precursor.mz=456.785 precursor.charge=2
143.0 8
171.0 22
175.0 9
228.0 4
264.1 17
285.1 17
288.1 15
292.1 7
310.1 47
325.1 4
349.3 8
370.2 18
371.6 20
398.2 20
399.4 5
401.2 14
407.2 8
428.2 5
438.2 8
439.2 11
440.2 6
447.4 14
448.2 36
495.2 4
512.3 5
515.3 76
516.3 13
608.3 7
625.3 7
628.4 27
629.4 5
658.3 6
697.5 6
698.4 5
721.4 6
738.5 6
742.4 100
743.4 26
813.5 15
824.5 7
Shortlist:
#1 VANINLLR	near certain, 99%
Modified residues: none | Elemental formula: C40H73N13O11 | Explained intensity: 76% | Cleavages seen: 7 of 7 | Source protein: adenine deaminase (HNR31_003667, A0A7V9ZA24) | Residues: 338-345 | Species: Thermaerobacillus caldiproteolyticus | Precursor neutral mass: 911.555 Da | Order taken from the database: none
Peak annotations:
143.0 a2
171.0 b2
175.0 y1
285.1 b3
288.1 y2
370.2 a4
371.6 y6++
398.2 b4
399.4 b4 13C
401.2 y3
407.2 y7++
448.2 parent-H2O++
495.2 b5-NH3
512.3 b5
515.3 y4
516.3 y4 13C
608.3 b6-NH3
625.3 b6
628.4 y5
629.4 y5 13C
721.4 b7-NH3
738.5 b7
742.4 y6
743.4 y6 13C
813.5 y7

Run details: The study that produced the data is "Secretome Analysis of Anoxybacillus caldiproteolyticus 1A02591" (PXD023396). This one is from Thermaerobacillus caldiproteolyticus. The sample: strain: 1A02591; material: culture supernatant (secretome); medium: casein medium (0.3% casein, 0.2% yeast extract, artificial seawater, pH 7.5); time: 12 h growth at 55°C; extract: TCA/acetone precipitated proteins, trypsin digest; genome: JAEILW000000000. Peptides were produced with trypsin as the protease. The peptide ions were fragmented by CID; the mass spectrometer was LTQ Orbitrap Elite. The fragment scans are low resolution (about ±0.5 m/z).